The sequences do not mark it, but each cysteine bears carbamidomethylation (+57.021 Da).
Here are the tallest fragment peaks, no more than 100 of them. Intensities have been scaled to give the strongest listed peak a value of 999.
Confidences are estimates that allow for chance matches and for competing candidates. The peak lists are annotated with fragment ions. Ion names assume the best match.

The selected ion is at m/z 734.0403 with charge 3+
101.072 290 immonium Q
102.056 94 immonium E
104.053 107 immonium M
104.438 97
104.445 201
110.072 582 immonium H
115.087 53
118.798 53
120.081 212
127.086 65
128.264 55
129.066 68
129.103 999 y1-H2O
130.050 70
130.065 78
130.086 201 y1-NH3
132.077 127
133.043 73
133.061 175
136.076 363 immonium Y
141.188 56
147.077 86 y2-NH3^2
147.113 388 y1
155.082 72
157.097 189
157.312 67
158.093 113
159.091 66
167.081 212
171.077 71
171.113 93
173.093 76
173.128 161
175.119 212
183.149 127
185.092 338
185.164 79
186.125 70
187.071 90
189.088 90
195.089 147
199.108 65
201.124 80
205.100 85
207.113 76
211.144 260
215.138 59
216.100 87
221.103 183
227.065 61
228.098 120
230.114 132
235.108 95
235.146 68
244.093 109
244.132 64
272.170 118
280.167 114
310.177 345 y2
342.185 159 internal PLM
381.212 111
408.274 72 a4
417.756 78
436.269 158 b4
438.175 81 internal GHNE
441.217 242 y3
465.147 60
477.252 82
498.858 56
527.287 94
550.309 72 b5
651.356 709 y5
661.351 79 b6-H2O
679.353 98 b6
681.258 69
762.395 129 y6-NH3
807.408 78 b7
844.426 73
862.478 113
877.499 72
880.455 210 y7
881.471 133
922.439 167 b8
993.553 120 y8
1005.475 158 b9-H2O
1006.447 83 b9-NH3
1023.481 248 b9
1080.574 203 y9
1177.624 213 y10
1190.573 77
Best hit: KLGHNEQDTPSLTQPLMYK
Confidence in the match: 99%
Theoretical neutral mass: 2199.0994 Da | Cleavages seen: 13 of 18 | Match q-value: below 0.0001 | Measured neutral mass: 2199.099 Da

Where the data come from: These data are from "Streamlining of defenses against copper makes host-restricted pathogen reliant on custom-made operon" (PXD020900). Organism: Bordetella bronchiseptica. Sample conditions: material: cells; medium: Stainer-Scholte medium. Digest: trypsin. The spectra were recorded on Q Exactive.